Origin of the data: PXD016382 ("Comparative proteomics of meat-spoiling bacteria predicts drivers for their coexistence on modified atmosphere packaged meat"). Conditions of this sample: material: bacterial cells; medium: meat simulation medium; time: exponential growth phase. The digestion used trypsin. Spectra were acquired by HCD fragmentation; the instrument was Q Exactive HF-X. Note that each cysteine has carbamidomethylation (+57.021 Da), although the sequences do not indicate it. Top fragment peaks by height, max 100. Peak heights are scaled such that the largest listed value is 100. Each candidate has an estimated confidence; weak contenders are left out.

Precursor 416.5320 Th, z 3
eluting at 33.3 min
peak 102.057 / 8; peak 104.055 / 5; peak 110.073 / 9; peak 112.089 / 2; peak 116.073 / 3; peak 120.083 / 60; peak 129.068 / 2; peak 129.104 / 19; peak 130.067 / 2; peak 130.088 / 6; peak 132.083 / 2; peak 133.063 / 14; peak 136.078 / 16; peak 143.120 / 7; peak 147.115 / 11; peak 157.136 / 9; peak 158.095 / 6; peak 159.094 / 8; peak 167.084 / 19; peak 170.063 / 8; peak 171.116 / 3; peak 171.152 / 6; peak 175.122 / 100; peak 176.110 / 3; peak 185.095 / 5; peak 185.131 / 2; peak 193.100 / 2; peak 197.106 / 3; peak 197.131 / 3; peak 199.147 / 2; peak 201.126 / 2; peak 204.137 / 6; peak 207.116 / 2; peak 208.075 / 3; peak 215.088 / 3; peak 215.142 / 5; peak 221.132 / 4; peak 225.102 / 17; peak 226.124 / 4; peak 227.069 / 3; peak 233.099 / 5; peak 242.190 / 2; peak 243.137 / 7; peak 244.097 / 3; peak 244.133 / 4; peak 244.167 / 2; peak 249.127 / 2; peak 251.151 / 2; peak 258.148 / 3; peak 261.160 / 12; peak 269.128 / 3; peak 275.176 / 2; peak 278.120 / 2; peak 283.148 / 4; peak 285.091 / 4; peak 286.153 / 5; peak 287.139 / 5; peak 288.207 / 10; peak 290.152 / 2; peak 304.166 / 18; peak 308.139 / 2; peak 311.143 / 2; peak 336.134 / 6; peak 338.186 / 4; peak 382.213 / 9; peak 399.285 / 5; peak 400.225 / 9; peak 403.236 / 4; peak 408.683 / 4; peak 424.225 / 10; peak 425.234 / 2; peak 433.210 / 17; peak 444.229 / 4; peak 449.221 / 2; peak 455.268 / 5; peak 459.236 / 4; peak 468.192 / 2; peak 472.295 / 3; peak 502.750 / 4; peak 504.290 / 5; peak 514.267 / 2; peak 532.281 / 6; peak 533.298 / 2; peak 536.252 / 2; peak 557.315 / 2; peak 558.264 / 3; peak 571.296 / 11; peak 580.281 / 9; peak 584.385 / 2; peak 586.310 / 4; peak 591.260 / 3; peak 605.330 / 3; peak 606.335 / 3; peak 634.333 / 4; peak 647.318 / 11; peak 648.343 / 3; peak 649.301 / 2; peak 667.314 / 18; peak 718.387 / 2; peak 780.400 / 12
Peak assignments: 175.122 y1, 120.083 imm F, 304.166 y2, 667.314 y5, 433.210 y3, 225.102 SH internal, 780.400 y6, 580.281 y4, 110.073 imm H, 102.057 imm E, 158.095 y1-NH3, 287.139 y2-NH3, 286.153 y2-H2O, 502.750 y8 2+, 338.186 SHL internal, 459.236 y7 2+, 558.264 y9-NH3 2+, 197.106 SH-CO internal, 244.097 b2, 227.069 b2-NH3, 112.089 imm R-NH3, 649.301 y5-H2O, 251.151 HL internal, 468.192 b4, 201.126 LS internal
Peptide: DQSHLSFEER (confidence 0.99)
Mods: none | Calculated mass: 1246.5578 Da | Share of listed intensity explained: 46% | Cleavages seen: 8 of 9 | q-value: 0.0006 | Source protein: Uridine kinase (udk, A0A1D2KAC8) | Residues: 45-54 | Measured neutral mass: 1246.574 Da